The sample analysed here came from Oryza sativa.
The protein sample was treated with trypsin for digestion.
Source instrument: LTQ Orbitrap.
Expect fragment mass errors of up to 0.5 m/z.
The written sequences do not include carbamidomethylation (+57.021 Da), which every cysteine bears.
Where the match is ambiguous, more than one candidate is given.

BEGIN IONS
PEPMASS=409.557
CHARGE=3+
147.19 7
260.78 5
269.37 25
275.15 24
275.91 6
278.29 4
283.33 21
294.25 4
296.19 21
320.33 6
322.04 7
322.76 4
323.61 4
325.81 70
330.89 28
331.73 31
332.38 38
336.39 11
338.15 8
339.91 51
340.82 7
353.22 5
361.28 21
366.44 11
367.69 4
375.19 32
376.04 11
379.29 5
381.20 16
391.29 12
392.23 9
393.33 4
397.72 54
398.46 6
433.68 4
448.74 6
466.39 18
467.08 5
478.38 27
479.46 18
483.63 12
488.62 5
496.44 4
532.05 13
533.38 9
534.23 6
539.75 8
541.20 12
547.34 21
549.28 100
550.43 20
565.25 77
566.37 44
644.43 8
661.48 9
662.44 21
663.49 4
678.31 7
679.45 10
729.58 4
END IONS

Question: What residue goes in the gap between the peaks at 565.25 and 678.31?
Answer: The step is 113.06; leucine or isoleucine (L/I) has residue mass 113.08 and matches it.

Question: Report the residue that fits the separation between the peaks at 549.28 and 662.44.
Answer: Gap: 113.16 | Match: leucine or isoleucine (L/I) | Residue mass: 113.08

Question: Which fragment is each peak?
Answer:
| m/z | ion |
|---|---|
| 147.19 | y1 |
| 278.29 | y2 |
| 391.29 | y3 |
| 478.38 | y4 |
| 549.28 | y5 |
| 662.44 | y6 |
| 331.73 | y6++ |
| 338.15 | b3 |
| 565.25 | b6 |
| 283.33 | b6++ |
| 678.31 | b7 |
| 339.91 | b7++ |
| 375.19 | b8++ |
| 547.34 | b6-H2O |
| 330.89 | b7-H2O++ |
| 532.05 | b11-H2O++ |
| 381.20 | y7++ or a4 |
| 466.39 | b5 or b10-H2O++ |
| 550.43 | y5 M+1 |
| 663.49 | y6 M+1 |

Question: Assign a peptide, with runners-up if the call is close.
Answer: EHAAGVLASLMK
Assignment confidence: 0.99

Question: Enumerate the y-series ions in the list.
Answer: y1, y2, y3, y4, y5 and y6.

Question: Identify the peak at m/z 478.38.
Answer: The peak at m/z 478.38 comes from y4, that is, the last 4 residues (SLMK), charge 1+.

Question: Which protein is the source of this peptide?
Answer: Proteasome activator subunit 4-like (OJ1217_C01.10, Q5Z876), residues 1669 to 1680 (shared; other genes: 2).